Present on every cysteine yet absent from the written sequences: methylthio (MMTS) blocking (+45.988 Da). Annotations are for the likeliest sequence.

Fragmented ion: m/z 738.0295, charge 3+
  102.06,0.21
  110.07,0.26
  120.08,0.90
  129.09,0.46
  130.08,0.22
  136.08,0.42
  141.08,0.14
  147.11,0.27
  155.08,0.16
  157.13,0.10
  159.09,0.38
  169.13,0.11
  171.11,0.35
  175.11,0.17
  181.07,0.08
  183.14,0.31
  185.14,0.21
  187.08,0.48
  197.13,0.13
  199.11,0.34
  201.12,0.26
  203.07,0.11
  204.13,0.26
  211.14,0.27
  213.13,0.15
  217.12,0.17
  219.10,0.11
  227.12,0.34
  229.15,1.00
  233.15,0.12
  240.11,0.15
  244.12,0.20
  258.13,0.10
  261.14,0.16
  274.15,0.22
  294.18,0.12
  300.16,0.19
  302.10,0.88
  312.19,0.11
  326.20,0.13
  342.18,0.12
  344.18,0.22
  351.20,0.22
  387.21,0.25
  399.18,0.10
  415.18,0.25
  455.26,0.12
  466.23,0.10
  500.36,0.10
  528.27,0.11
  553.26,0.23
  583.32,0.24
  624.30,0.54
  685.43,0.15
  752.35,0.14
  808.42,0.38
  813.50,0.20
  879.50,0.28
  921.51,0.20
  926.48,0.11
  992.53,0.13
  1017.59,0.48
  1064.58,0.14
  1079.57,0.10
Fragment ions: {"204.13": "y2 +GK", "351.20": "y3 +F", "466.23": "y4 +D", "553.26": "y5 +S", "624.30": "y6 +A", "808.42": "y8 +AI", "921.51": "y9 +L", "992.53": "y10 +A", "1079.57": "y11 +S", "302.10": "b3 +DAD", "415.18": "b4 +I", "528.27": "b5 +L", "300.16": "int ADI", "120.08": "immonium F"}
Hits:
1) DADILFGASDQSALAIASDFGK | secure
Modified residues: none | Formula: C97H150N24O35 | Precursor error: -1.3 ppm | Precursor neutral mass: 2211.067 Da

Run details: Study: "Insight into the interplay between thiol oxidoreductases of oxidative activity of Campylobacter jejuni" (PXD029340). Organism: Campylobacter jejuni subsp. jejuni 81116. Experimental condition: strain: 81116; genome: CP000814; material: cells; extract: periplasmic proteins (osmotic shock, TCA precipitation); medium: BHI with 5% fetal bovine serum; time: 16-18 h; setting: microaerobic, 37 °C. The protease here was trypsin. The spectra were recorded on Q Exactive.